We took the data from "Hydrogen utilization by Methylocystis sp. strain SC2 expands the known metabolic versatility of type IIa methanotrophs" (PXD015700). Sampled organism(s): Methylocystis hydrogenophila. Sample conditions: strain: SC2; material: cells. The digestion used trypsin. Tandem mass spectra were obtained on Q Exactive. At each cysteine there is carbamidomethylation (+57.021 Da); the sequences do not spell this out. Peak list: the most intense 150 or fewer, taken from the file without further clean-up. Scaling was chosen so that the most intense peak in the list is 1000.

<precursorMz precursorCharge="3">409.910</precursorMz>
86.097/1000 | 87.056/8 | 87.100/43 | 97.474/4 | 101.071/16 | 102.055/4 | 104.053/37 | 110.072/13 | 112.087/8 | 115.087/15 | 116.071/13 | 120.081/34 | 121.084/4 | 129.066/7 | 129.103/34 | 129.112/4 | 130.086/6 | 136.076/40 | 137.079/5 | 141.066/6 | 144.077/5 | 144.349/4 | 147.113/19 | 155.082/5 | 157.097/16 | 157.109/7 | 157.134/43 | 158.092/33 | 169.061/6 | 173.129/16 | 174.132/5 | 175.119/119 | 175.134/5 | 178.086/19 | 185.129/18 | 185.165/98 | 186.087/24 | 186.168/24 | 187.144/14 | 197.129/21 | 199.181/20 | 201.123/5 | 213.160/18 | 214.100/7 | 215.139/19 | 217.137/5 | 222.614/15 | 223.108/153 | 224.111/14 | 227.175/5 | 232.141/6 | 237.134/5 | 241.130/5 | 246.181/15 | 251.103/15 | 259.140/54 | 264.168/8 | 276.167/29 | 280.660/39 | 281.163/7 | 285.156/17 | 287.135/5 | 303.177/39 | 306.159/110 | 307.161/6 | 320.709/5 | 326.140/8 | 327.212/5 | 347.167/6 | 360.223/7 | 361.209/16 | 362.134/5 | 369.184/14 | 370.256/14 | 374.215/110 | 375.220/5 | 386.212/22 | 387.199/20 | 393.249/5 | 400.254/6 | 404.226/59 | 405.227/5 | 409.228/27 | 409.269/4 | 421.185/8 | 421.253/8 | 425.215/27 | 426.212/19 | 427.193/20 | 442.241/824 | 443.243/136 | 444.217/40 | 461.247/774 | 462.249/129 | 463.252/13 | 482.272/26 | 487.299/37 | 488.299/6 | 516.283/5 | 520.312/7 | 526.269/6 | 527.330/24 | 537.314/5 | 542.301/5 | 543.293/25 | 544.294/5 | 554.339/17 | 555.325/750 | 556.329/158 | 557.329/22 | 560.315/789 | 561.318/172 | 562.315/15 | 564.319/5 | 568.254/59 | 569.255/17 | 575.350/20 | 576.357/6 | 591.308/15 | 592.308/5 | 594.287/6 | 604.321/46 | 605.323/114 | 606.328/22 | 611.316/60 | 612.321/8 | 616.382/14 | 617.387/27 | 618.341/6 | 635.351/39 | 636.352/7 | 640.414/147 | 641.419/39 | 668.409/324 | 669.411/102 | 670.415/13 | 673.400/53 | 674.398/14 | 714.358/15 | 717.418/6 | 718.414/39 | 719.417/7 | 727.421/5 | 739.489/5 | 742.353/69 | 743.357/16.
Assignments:
imm(L/I): 86.097
b4: 442.241
y5: 560.315
y4: 461.247
b5: 555.325
b6: 668.409
y5 13C: 561.318
b5 13C: 556.329
a6: 640.414
b4 13C: 443.243
y4 13C: 462.249
y1: 175.119
b6 13C: 669.411
internal IV-CO: 185.165
y3: 404.226
y2-NH3: 259.140
y6: 673.400
imm(L/I) 13C: 87.100
y4-NH3: 444.217
a6 13C: 641.419
y5++: 280.660
internal VG-CO: 129.103
y1-NH3: 158.092
y2: 276.167
b4-NH3: 425.215
y5-NH3: 543.293
internal IV-CO 13C: 186.168
a5: 527.330
internal GQ: 186.087
b5 13C2: 557.329
y3-H2O: 386.212
y3-NH3: 387.199
internal II-CO: 199.181
internal IV: 213.160
internal VGQ: 285.156
internal VG: 157.097
imm(Q): 101.071
y4-NH3++: 222.614
y6 13C: 674.398
b6 13C2: 670.415
y4 13C2: 463.252
imm(R-NH3): 112.087
y1-H2O: 157.109
y5++ 13C: 281.163
b5-H2O: 537.314
y5-H2O: 542.301
internal II: 227.175
y5-NH3 13C: 544.294
internal GQT: 287.135
b3: 327.212
y3 13C: 405.227
a1: 129.112
Peptide call: RLGDIIVGQTR, moderate
Precursor neutral mass: 1226.708 Da